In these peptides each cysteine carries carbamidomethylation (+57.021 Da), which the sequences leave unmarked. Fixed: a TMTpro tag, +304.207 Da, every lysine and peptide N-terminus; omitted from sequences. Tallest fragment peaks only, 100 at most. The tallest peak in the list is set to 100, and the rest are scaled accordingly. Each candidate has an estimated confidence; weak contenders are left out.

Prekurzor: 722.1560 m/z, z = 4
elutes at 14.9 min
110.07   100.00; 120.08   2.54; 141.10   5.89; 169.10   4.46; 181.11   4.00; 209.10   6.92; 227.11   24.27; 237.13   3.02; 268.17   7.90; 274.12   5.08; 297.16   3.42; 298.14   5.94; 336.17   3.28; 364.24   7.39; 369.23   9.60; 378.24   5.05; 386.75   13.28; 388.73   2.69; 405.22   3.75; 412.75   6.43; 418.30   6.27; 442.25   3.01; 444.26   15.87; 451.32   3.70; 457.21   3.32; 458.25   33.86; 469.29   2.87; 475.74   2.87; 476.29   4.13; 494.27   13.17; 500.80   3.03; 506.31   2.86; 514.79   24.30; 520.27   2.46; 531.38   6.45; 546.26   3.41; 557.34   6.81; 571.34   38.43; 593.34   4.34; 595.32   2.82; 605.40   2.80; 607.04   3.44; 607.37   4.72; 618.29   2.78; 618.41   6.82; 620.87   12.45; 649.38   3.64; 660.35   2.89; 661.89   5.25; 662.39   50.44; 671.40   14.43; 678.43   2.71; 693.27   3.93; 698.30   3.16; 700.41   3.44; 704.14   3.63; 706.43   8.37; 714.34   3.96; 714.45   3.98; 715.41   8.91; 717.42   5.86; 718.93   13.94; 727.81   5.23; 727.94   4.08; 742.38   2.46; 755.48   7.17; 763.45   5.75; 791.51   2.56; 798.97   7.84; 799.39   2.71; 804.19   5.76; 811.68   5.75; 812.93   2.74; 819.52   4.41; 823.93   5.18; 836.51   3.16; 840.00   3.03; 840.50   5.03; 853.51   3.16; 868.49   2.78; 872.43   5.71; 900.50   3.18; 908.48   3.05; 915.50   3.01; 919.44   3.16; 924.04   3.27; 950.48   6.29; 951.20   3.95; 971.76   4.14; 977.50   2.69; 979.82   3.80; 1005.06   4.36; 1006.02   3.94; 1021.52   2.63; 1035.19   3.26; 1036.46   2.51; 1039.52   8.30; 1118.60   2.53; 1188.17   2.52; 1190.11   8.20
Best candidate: LLSHCLLVTLAAHLPAEFTPAVHA
Certainty: 99%
Formula: C127[13C]7H214N32[15N]2O34S; Theoretical neutral mass: 2884.5958 Da; Explained intensity: 63%; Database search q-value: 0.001; Source protein: Hemoglobin subunit alpha (HBA1, P69905); Protein's organism: Homo sapiens; Observed mass: 2884.595 Da
Annotation: immonium H at 110.07 | b9-H2O++ at 662.39 | b7++ at 571.34 | b5++ at 458.25 | b6++ at 514.79 | y2 at 227.11 | b9++ at 671.40 | b10-H2O++ at 718.93 | y5 at 494.27 | b8++ at 620.87 | b4-H2O++ at 369.23 | b17+++ at 715.41 | y10 at 1039.52 | int(PAV) at 268.17 | b12++ at 798.97 | b4 at 755.48 | y2-H2O at 209.10 | b3 at 618.41 | b2 at 531.38 | b1 at 418.30 | int(PAE) at 298.14 | int(PA-CO) at 141.10 | b11++ at 763.45 | int(CL) at 274.12 | b4++ at 378.24 | int(PA) at 169.10 | b10++ at 727.94 | int(PAVH) at 405.22 | b14++ at 924.04 | int(VH) at 237.13 | b5 at 915.50 | y6 at 595.32 | y10-H2O at 1021.52 | immonium F at 120.08 | y7 at 742.38 | y10++ at 520.27

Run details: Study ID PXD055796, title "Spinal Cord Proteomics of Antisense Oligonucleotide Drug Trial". Organism(s): Homo sapiens. Sample conditions: run type: fraction series; material: spinal cord tissue; extract: high-pH reversed-phase peptide fraction; fraction: 55. For digestion, trypsin was used. Spectra were recorded on Orbitrap Astral using HCD fragmentation.